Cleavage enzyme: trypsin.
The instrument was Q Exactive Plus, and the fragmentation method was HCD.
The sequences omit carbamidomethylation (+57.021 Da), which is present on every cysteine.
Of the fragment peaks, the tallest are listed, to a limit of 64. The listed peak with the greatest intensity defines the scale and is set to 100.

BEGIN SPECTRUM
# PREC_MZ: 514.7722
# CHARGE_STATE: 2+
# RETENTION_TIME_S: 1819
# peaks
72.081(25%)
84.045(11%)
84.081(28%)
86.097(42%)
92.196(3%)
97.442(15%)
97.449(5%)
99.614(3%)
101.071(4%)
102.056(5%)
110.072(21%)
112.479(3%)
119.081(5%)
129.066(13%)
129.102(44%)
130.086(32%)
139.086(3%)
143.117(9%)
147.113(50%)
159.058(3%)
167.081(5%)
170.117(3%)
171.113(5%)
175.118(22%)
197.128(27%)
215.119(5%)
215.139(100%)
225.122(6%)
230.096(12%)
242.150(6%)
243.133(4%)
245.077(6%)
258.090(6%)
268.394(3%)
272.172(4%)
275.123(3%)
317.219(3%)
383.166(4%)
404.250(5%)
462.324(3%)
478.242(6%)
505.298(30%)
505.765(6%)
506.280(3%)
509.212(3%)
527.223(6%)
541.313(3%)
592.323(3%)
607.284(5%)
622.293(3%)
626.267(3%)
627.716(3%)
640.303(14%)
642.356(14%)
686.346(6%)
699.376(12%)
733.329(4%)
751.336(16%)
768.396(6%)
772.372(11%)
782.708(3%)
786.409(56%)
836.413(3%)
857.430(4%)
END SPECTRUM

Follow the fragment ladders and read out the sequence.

With m/z 514.7722 and charge 2+, the precursor has a neutral mass of 1027.530 Da.

Reading the y ions from the C-terminus, with water plus a proton (19.018) as the start:
y1 147.113: +128.095 = K
y3 317.219: +170.106 = perhaps A + V, or G + L/I (order unknown)
y4 404.250: +87.031 = S
y5 505.298: +101.048 = T
y6 642.356: +137.058 = H
y7 699.376: +57.020 = G
y8 786.409: +87.033 = S
The gap from the last y ion to the whole peptide (MH+) is 242.13, which corresponds to perhaps E + L/I, or K + N (order unknown)

Putting the steps together: <242.13>SGHTS<170.106>K. This is not a full sequence.

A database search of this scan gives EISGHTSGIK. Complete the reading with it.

The gap of 242.13 is EI, calculated 242.127.
The gap of 170.106 is GI, calculated 170.106.
The peptide's calculated mass is 1027.530 Da.

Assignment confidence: very high, 99%
Explained peaks: {"immonium E-H2O": 84.045, "immonium K-NH3": 84.081, "immonium L/I": 86.097, "a1": 102.056, "immonium H": 110.072, "y1-H2O": 129.102, "y1-NH3": 130.086, "int GI-CO": 143.117, "y1": 147.113, "int GI": 171.113, "a2": 215.139, "b2-H2O": 225.122, "b2": 243.133, "y3": 317.219, "int SGHT": 383.166, "y4": 404.250, "y5": 505.298, "p-H2O²⁺": 505.765, "b6-H2O": 607.284, "y6": 642.356, "y7": 699.376, "b8-H2O": 751.336, "y8-H2O": 768.396, "y8": 786.409}